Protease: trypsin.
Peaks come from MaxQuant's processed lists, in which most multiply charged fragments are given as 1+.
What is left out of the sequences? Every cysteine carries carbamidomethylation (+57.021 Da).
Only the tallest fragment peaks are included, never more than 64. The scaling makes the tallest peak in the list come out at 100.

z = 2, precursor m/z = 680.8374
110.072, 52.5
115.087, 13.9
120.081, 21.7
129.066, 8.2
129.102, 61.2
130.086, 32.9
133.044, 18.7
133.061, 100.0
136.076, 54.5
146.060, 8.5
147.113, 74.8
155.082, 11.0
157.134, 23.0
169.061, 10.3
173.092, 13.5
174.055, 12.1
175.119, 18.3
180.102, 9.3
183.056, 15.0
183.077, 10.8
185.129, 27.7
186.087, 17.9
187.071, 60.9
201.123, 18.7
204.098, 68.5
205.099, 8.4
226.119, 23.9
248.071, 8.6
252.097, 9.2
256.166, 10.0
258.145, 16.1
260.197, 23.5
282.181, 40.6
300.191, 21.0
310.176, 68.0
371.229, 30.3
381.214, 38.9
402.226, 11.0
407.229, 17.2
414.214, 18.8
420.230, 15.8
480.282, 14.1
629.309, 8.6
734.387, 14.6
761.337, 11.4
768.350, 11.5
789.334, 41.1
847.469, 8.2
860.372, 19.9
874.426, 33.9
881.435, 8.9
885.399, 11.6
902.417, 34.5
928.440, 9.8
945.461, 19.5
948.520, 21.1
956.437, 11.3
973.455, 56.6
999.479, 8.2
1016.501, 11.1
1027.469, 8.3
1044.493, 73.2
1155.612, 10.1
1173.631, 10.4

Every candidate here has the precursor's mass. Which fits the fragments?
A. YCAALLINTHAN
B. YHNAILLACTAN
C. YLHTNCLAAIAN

Choose C, YLHTNCLAAIAN. Matched fragment ions of the b and y series: 2 for A, 2 for B and 8 for C.

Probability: 99%
Peaks accounted for: imm H at 110.07, imm C(cam) at 133.04, y1 at 133.06, imm Y at 136.08, y2-H2O at 186.09, y2-NH3 at 187.07, y2 at 204.10, LAA internal at 256.17, b3 at 414.21, b5 at 629.31, a6 at 761.34, b6 at 789.33, a7 at 874.43, b7-NH3 at 885.40, b7 at 902.42, a8 at 945.46, b8-NH3 at 956.44, b8 at 973.46, a9 at 1016.50, b9-NH3 at 1027.47, b9 at 1044.49